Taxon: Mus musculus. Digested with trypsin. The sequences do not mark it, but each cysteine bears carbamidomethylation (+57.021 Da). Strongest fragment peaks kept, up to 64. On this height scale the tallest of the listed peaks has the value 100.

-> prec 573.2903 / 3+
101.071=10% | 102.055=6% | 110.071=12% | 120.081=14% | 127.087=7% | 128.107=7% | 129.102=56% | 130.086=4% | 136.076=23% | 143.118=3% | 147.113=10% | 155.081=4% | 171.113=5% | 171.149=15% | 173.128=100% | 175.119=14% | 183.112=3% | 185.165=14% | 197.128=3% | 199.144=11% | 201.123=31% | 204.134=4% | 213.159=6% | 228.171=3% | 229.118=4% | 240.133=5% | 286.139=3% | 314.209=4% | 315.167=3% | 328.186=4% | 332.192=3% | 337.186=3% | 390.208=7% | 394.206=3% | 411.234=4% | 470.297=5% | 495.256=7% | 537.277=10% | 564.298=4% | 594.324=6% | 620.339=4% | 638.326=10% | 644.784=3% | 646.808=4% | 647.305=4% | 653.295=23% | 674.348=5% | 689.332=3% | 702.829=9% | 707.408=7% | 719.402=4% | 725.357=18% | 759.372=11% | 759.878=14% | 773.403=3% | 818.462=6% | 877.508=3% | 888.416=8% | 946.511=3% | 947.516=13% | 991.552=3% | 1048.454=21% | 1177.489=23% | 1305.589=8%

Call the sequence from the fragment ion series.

Taking the precursor at m/z 573.2903 with its charge of 3+, we get a neutral mass of 1716.849 Da.

y ladder (C-terminus first), start = water + proton (19.018):
y1 175.119: +156.101 = R
y3 390.208: +215.089 = perhaps N + T, or Q + S (order unknown)
y4 537.277: +147.069 = F
y5 638.326: +101.049 = T
y6 725.357: +87.031 = S
y7 888.416: +163.059 = Y
y8 1048.454: +160.038 = C(+57.02)
y9 1177.489: +129.035 = E
y10 1305.589: +128.100 = K
Last y -> MH+ (whole peptide): 412.27 = an open gap

b ladder, read from the N-terminal end, beginning with a proton (1.007):
b2 201.123: +200.116 = perhaps L/I + S, or T + V (order unknown)
b3 314.209: +113.086 = L/I

Between the cleavages of b 314.209 and y 1305.589, by the precursor mass: 99.07 = V

What the steps support is <200.116>LVKECYSTF<215.089>R; they leave the rest open. Leu and Ile weigh the same, so both are written L.

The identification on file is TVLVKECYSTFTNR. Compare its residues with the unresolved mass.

200.116: TV, 200.116 by calculation
215.089: TN, 215.091 by calculation
The peptide's calculated mass is 1716.851 Da.

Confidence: near certain, 99%
Peaks accounted for:
102.055,imm E
120.081,imm F
136.076,imm Y
173.128,a2+
175.119,y1+
183.112,b2-H2O+
185.165,VL-CO internal
201.123,b2+
213.159,VL internal
228.171,VK internal
314.209,b3+
390.208,y3+
470.297,LVKE internal
537.277,y4+
638.326,y5+
644.784,y10-NH3++
653.295,y10++
702.829,y11++
725.357,y6+
759.372,y12++
759.878,y12++ 13C
888.416,y7+
1048.454,y8+
1177.489,y9+
1305.589,y10+